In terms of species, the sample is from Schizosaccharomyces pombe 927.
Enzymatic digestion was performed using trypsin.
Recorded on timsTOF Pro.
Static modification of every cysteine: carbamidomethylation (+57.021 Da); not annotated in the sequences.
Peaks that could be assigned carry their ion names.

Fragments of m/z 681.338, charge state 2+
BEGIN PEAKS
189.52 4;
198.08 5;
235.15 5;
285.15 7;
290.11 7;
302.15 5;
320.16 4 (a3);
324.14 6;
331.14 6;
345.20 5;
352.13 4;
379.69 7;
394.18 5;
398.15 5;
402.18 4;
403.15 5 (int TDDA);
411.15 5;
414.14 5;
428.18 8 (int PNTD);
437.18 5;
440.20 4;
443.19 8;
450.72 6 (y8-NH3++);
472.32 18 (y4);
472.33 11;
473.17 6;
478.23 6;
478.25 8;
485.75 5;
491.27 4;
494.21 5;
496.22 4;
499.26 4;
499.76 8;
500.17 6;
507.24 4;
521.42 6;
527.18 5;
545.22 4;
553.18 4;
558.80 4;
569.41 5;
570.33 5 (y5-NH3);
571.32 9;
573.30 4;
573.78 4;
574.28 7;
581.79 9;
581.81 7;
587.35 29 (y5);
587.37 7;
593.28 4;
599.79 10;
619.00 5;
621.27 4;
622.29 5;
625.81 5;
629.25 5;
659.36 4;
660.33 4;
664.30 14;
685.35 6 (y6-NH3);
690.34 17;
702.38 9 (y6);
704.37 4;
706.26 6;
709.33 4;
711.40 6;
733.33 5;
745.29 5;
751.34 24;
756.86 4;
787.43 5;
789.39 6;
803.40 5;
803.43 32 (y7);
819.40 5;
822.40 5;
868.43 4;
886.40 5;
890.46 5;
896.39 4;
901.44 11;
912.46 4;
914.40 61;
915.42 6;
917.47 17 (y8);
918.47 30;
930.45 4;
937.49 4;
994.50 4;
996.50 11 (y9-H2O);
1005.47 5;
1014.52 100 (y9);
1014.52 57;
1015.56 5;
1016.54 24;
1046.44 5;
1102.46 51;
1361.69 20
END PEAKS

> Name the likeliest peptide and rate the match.
1. EAFPNTDDAIIR (99%)

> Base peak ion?
At m/z 1014.52 the ion is y9, which denotes the last 9 residues (PNTDDAIIR), charge 1+.